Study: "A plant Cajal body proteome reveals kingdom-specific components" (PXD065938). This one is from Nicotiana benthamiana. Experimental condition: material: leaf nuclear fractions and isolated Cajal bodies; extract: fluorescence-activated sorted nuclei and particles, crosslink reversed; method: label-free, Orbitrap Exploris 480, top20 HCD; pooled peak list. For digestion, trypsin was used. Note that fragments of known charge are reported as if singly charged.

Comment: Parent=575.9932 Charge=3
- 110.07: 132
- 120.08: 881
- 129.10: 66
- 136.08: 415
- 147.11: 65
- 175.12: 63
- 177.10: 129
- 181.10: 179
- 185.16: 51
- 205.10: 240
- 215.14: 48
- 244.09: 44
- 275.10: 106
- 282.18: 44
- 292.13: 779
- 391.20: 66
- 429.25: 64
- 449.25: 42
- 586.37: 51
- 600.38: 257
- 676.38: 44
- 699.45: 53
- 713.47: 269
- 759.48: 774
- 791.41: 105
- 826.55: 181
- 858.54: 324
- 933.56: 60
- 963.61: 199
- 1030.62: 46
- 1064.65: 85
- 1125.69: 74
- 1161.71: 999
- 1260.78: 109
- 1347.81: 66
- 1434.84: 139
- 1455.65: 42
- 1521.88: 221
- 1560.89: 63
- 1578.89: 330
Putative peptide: FGSSSVPTHLIGAALLR
Certainty: confident
Runners-up: none in contention
PTMs: none; Elemental formula: C78H128N22O22; Calculated mass: 1724.9574 Da; Bonds covered: 12 of 16; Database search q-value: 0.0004; Residues the ladder does not order: G12-L16
Fragment assignments:
y(11)	1161.71
immonium F	120.08
b(3)	292.13
y(16)	1578.89
y(7)	713.47
y(6)	600.38
b(2)	205.10
y(15)	1521.88
y(9)	963.61
y(8)	826.55
y(14)	1434.84
immonium H	110.07
a(2)	177.10
y(12)	1260.78
y(10)	1064.65
y(13)	1347.81
y(1)	175.12
y(16)-H2O	1560.89
internal-PTHL	449.25